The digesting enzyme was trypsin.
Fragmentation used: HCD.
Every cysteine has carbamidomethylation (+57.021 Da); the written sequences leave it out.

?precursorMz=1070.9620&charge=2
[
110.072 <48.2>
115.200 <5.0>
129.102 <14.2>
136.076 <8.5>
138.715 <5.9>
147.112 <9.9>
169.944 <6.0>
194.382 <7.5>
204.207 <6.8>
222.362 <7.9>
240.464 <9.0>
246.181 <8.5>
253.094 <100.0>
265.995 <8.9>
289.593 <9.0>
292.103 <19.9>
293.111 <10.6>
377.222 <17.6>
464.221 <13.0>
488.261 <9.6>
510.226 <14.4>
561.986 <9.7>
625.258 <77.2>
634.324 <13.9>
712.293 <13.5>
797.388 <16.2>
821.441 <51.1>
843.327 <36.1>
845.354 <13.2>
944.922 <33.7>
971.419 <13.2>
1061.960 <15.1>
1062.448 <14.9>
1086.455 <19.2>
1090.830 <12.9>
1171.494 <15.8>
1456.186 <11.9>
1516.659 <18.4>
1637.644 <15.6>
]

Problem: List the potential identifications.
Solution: HDSGLDSMKDEEYEQMVK
Match confidence: very high, 99%
Competing matches: none found

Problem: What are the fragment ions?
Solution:
147.112  y1+
246.181  y2+
377.222  y3+
634.324  y5+
797.388  y6+
1516.659  y12+
944.922  y16++
253.094  b2+
510.226  b5+
625.258  b6+
712.293  b7+
843.327  b8+
971.419  b9+
1086.455  b10+
129.102  y1-H2O+
488.261  y4-NH3+
1061.960  precursor-H2O++
1062.448  precursor-NH3++
293.111  int. EY
110.072  immonium H
136.076  immonium Y

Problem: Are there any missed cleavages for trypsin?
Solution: 1; cleavage was missed after K9.

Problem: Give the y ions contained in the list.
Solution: y1, y2, y3, y5, y6, y12 and y16.